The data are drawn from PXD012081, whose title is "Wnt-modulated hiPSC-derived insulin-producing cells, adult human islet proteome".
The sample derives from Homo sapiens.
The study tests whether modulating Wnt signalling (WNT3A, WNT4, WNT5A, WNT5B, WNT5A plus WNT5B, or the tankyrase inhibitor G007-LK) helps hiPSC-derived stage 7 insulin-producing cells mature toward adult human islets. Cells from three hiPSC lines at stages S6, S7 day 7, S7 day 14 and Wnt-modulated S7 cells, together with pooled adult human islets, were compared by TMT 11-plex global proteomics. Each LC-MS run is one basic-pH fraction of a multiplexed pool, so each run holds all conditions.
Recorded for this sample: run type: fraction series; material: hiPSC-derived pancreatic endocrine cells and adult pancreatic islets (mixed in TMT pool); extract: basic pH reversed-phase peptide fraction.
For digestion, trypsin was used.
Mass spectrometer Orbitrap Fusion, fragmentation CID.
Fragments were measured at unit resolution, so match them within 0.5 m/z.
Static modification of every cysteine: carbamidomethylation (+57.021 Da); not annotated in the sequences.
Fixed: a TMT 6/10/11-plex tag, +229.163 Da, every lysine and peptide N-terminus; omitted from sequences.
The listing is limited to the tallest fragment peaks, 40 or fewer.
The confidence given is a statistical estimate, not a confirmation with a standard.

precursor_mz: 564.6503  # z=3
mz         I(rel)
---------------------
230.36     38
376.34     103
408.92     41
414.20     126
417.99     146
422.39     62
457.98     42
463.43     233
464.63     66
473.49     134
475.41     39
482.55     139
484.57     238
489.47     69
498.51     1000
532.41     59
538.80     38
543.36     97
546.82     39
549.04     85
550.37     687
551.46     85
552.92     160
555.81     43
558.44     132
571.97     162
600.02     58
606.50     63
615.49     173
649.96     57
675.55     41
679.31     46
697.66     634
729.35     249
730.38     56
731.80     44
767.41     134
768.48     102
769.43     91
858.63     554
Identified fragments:
376.34	y1
463.43	y2
550.37	y3
697.66	y4
417.99	y5^2
482.55	y6^2
546.82	y7^2
675.55	y10^2
543.36	b3
729.35	b5
858.63	b6
498.51	b7^2
571.97	b8^2
615.49	b9^2
532.41	y3-H2O
408.92	y5-H2O^2
473.49	y6-H2O^2
489.47	b7-H2O^2
606.50	b9-H2O^2
649.96	b10-H2O^2
551.46	y3 M+1
730.38	b5 M+1
Best match: LISGEEHFSSK
ID confidence: high
Modifications: only the fixed ones | Monoisotopic mass: 1690.9296 Da | Bonds covered: 9 of 10 | Taxon: Homo sapiens